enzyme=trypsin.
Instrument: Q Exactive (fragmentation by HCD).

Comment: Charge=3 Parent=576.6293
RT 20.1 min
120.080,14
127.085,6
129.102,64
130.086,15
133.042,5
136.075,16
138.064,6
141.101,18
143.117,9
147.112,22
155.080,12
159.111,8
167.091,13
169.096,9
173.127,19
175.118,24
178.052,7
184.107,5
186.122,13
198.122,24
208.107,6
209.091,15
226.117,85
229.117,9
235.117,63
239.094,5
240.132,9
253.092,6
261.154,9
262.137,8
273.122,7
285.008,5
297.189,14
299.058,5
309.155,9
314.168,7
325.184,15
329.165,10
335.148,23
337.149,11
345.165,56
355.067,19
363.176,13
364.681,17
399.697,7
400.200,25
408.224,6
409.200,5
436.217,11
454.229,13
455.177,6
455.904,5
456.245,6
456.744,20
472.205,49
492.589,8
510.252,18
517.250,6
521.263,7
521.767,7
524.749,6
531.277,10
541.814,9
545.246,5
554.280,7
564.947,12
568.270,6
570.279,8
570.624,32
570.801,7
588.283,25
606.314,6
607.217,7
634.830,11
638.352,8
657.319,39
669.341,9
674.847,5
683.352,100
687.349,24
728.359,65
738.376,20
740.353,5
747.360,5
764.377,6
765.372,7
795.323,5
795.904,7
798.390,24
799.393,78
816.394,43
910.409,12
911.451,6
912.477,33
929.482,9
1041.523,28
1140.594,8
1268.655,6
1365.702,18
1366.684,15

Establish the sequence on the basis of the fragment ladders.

The neutral mass of the precursor (m/z 576.6293, 3+) is 1726.866 Da.

Start at 19.018 (water plus a proton) and follow the y series from the C-terminus:
y1 175.118: +156.100 = R
y2 335.148: +160.030 = C(+57.02)
y3 472.205: +137.057 = H
y4 657.319: +185.114 = K(+57.02)
y5 728.359: +71.040 = A
y6 799.393: +71.034 = A
y7 912.477: +113.084 = L/I
y8 1041.523: +129.046 = E
y9 1140.594: +99.071 = V
y? 1268.655: +128.061 = perhaps Q, or A + G (order unknown)
y? 1365.702: +97.047 = P
How far from the last y ion to MH+? 362.17 = a stretch that the mass alone does not identify

Beginning at a proton (1.007), read the b ions from the N-terminus:
b2 235.117: +234.110 = perhaps A + Y, or F + S, or H + P (order unknown)
b3 363.176: +128.059 = Q
b5 517.250: +154.074 = perhaps G + P (order unknown)
b6 588.283: +71.033 = A
b7 687.349: +99.066 = V
b8 816.394: +129.045 = E
b9 929.482: +113.088 = L/I

From b 517.250, y 1268.655 and the neutral mass: 57.02 = G

Together the steps give <234.110>QPGAVELAAK[Carbamidomethyl]HC[Carbamidomethyl]R, with each open stretch written as its mass. Mass does not tell L from I, so L stands for either.

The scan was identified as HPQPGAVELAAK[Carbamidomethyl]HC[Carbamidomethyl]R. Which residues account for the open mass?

HP accounts for the 234.110 gap (calc. 234.112).
Calculated mass 1726.869 Da; observed 1726.866 Da.

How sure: 90%
Peak assignments: 175.118 -> y1, 335.148 -> y2, 472.205 -> y3, 657.319 -> y4, 329.165 -> y4^2, 728.359 -> y5, 364.681 -> y5^2, 799.393 -> y6, 400.200 -> y6^2, 912.477 -> y7, 456.744 -> y7^2, 1041.523 -> y8, 521.263 -> y8^2, 1140.594 -> y9, 570.801 -> y9^2, 606.314 -> y10^2, 1268.655 -> y11, 634.830 -> y11^2, 1365.702 -> y12, 683.352 -> y12^2, 455.904 -> y12^3, 795.904 -> y14^2, 235.117 -> b2, 363.176 -> b3, 517.250 -> b5, 588.283 -> b6, 687.349 -> b7, 816.394 -> b8, 929.482 -> b9, 455.177 -> y3-17, 674.847 -> y12-17^2, 738.376 -> y13-18^2, 345.165 -> b3-18, 570.279 -> b6-18, 669.341 -> b7-18, 798.390 -> b8-18, 399.697 -> b8-18^2, 456.245 -> b9-18^2, 570.624 -> prec-18^3, 127.085 -> internal-PG-28, 155.080 -> internal-PG, 198.122 -> internal-PQ-28, 226.117 -> internal-PQ, 229.117 -> internal-VE, 314.168 -> internal-ELA, 325.184 -> internal-PGAV, 454.229 -> internal-PGAVE, 133.042 -> imm(C(cam)), 521.767 -> y8^2+i